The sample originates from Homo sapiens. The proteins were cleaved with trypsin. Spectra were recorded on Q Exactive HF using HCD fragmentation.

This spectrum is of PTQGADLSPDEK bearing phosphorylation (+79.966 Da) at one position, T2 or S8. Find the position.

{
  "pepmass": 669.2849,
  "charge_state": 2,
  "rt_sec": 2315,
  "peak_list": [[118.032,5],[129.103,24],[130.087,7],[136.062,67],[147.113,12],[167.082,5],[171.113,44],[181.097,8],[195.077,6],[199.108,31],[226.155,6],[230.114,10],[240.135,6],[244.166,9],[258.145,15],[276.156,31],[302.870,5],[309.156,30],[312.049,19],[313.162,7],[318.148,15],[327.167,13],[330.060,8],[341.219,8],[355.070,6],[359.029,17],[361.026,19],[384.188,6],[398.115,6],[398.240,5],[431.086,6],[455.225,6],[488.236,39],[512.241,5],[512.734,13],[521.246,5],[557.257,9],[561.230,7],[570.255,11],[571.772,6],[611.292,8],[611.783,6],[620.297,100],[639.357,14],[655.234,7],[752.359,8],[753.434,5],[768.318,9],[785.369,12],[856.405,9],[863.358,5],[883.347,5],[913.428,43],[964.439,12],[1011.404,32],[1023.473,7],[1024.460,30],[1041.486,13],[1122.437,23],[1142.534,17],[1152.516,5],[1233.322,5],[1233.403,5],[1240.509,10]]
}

Compatible with b2 at 199.108, b3 at 327.167 and y9 at 1011.404: S8. Not compatible: T2. Modification site S8, peptide PTQGADLS[Phospho]PDEK.

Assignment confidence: high, 99%
Peaks accounted for: precursor-H3PO4++ = 620.297; a2 = 171.113; y9-H3PO4 = 913.428; y4 = 488.236; y9 = 1011.404; y2 = 276.156; b2 = 199.108; b3-H2O = 309.156; y1-H2O = 129.103; y10-NH3 = 1122.437; y11-H3PO4 = 1142.534; y2-H2O = 258.145; b3 = 327.167; y10-H3PO4 = 1041.486; b10-H3PO4 = 964.439; y1 = 147.113; y7-H3PO4 = 785.369; b6 = 570.255; y11 = 1240.509; TQ internal = 230.114; y5-H3PO4 = 557.257; y8-H3PO4 = 856.405; y6 = 768.318; b2-H2O = 181.097; b8-H3PO4 = 752.359; y5 = 655.234; y1-NH3 = 130.087; y10-H2O++ = 561.230; b5 = 455.225; b4 = 384.188; y11-H3PO4++ = 571.772; y10-H3PO4++ = 521.246; y7 = 883.347